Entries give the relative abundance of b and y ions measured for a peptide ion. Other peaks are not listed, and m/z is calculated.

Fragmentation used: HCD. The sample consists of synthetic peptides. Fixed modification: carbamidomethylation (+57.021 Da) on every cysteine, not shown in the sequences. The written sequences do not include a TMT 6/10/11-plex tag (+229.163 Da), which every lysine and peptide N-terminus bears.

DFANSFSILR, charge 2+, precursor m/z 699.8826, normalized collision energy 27
-----
[1224.646:290] = b9;
[1111.562:300] = b8;
[1054.568:500] = y9;
[998.478:340] = b7;
[911.446:120] = b6;
[907.500:310] = y8;
[836.462:130] = y7;
[764.378:120] = b5;
[677.346:290] = b4;
[635.388:140] = y5;
[563.303:240] = b3;
[492.266:220] = b2;
[401.287:110] = y3;
[345.197:999] = b1;
[288.203:130] = y2
-----

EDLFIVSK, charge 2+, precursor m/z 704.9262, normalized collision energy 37
-----
[1050.640:110] = y7;
[1033.577:70] = b7;
[946.545:250] = b6;
[935.613:210] = y6;
[847.476:460] = b5;
[822.529:240] = y5;
[734.392:699] = b4;
[675.460:290] = y4;
[587.324:440] = b3;
[562.376:480] = y3;
[474.240:999] = b2;
[463.308:529] = y2;
[376.276:230] = y1;
[359.213:210] = b1
-----

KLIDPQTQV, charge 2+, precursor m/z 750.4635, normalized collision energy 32
-----
[1254.782:10] = b7;
[1153.734:40] = b6;
[928.623:230] = b4;
[813.596:50] = b3;
[700.512:40] = b2;
[691.924:140] = b8++;
[627.895:150] = b7++;
[587.428:40] = b1;
[577.371:200] = b6++;
[572.304:120] = y5;
[513.342:30] = b5++;
[464.815:999] = b4++;
[347.193:50] = y3;
[246.145:30] = y2
-----

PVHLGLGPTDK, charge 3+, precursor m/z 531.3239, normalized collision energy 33
-----
[916.530:110] = y7;
[903.561:100] = b7;
[859.509:50] = y6;
[846.540:70] = b6;
[746.425:450] = y5;
[733.456:140] = b5;
[689.403:350] = y4;
[676.434:70] = b4;
[608.848:30] = b10++;
[592.350:230] = y3;
[563.350:410] = b3;
[551.335:10] = b9++;
[515.311:20] = y8++;
[500.811:10] = b8++;
[491.303:220] = y2;
[458.769:10] = y7++;
[452.284:300] = b7++;
[430.258:20] = y6++;
[426.291:270] = b2;
[423.774:180] = b6++;
[376.276:250] = y1;
[373.716:90] = y5++;
[367.232:999] = b5++;
[345.205:370] = y4++;
[338.721:190] = b4++;
[296.679:10] = y3++;
[282.179:500] = b3++
-----

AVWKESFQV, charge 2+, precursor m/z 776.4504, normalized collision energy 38
-----
[1251.693:240] = y8;
[1159.688:60] = b6;
[1152.625:490] = y7;
[1072.656:50] = b5;
[966.546:260] = y6;
[943.613:40] = b4;
[717.911:709] = b8++;
[653.882:699] = b7++;
[586.355:320] = b3;
[580.347:889] = b6++;
[536.831:689] = b5++;
[472.310:260] = b4++;
[400.276:849] = b2;
[301.207:999] = b1;
[246.145:70] = y2;
[118.086:20] = y1
-----

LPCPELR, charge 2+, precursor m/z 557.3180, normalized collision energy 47
-----
[826.433:50] = b5;
[771.382:320] = y6;
[674.329:60] = y5;
[600.338:330] = b3;
[514.298:270] = y4;
[440.307:60] = b2;
[417.246:30] = y3;
[343.254:829] = b1;
[288.203:519] = y2;
[175.119:999] = y1
-----

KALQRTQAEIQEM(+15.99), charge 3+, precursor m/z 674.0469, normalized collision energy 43
-----
[863.522:65] = b11++;
[799.493:91] = b10++;
[742.951:843] = b9++;
[678.430:169] = b8++;
[658.465:39] = b2;
[642.911:182] = b7++;
[587.428:104] = b1;
[578.882:117] = b6++;
[528.358:78] = b5++;
[450.308:104] = b4++;
[386.278:91] = b3++;
[329.736:78] = b2++;
[295.096:52] = y2;
[294.218:65] = b1++;
[166.053:999] = y1
-----

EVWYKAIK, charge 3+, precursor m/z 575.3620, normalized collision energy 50
-----
[807.424:110] = b4;
[644.361:270] = b3;
[618.363:10] = b6++;
[582.845:40] = b5++;
[560.397:180] = y3;
[540.863:10] = y5++;
[489.360:140] = y2;
[458.281:549] = b2;
[376.276:420] = y1;
[359.213:999] = b1
-----

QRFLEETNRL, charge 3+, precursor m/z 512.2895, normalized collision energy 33
-----
[1021.531:135] = y8;
[874.463:125] = y7;
[761.379:884] = y6;
[632.336:853] = y5;
[624.333:791] = b8++;
[567.311:333] = b7++;
[516.787:999] = b6++;
[503.294:905] = y4;
[452.266:687] = b5++;
[402.246:146] = y3;
[387.745:229] = b4++;
[358.229:125] = b1;
[331.203:135] = b3++;
[257.669:656] = b2++;
[132.102:177] = y1;
[120.081:458] = F immonium
-----

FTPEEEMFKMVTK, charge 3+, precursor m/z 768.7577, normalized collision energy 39
-----
[1240.576:30] = b8;
[1211.759:50] = y6;
[1093.507:70] = b7;
[1064.690:80] = y5;
[964.517:120] = y12++;
[962.467:190] = b6;
[913.993:390] = y11++;
[865.467:200] = y10++;
[864.941:120] = b10++;
[833.424:130] = b5;
[800.946:150] = y9++;
[799.420:210] = b9++;
[736.424:180] = y8++;
[707.432:400] = y4;
[704.382:190] = b4;
[671.903:210] = y7++;
[606.383:170] = y6++;
[576.392:559] = y3;
[532.849:180] = y5++;
[478.286:859] = b2;
[477.323:759] = y2;
[377.239:999] = b1;
[376.276:569] = y1
-----

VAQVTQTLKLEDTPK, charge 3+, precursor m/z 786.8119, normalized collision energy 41
-----
[1288.788:20] = y7;
[1070.641:60] = b8;
[1015.599:40] = y14++;
[980.080:20] = y13++;
[957.557:110] = b7;
[943.554:30] = b13++;
[931.530:130] = y6;
[916.051:20] = y12++;
[893.030:180] = b12++;
[866.516:50] = y11++;
[856.509:130] = b6;
[835.516:60] = b11++;
[818.446:120] = y5;
[815.993:20] = y10++;
[770.995:40] = b10++;
[751.963:30] = y9++;
[728.450:140] = b5;
[714.453:150] = b9++;
[701.440:50] = y8++;
[689.403:130] = y4;
[644.897:50] = y7++;
[627.403:300] = b4;
[574.376:579] = y3;
[528.334:799] = b3;
[473.328:999] = y2;
[400.276:659] = b2;
[376.276:649] = y1;
[329.239:929] = b1
-----

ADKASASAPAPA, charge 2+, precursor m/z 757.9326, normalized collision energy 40
-----
[1160.668:70] = b8;
[1089.630:130] = b7;
[1002.598:80] = b6;
[931.561:70] = b5;
[844.529:40] = b4;
[773.492:140] = b3;
[629.364:30] = b9++;
[580.837:210] = b8++;
[545.319:340] = b7++;
[501.803:180] = b6++;
[426.235:20] = y5;
[355.198:100] = y4;
[258.145:50] = y3;
[187.108:999] = y2
-----

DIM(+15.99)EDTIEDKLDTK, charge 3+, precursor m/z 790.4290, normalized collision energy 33
-----
[1307.587:80] = b9;
[1306.762:40] = y7;
[1192.561:30] = b8;
[1062.692:40] = y5;
[1013.045:40] = y13++;
[997.506:30] = b13++;
[956.503:40] = y12++;
[950.434:10] = b6;
[946.982:140] = b12++;
[889.468:40] = b11++;
[882.985:90] = y11++;
[849.386:90] = b5;
[832.926:50] = b10++;
[818.464:90] = y10++;
[760.950:430] = y9++;
[734.359:40] = b4;
[710.427:80] = y8++;
[705.434:130] = y4;
[653.885:130] = y7++;
[605.317:40] = b3;
[592.350:140] = y3;
[589.363:190] = y6++;
[531.850:999] = y5++;
[477.323:749] = y2;
[458.281:200] = b2;
[376.276:130] = y1;
[345.197:380] = b1
-----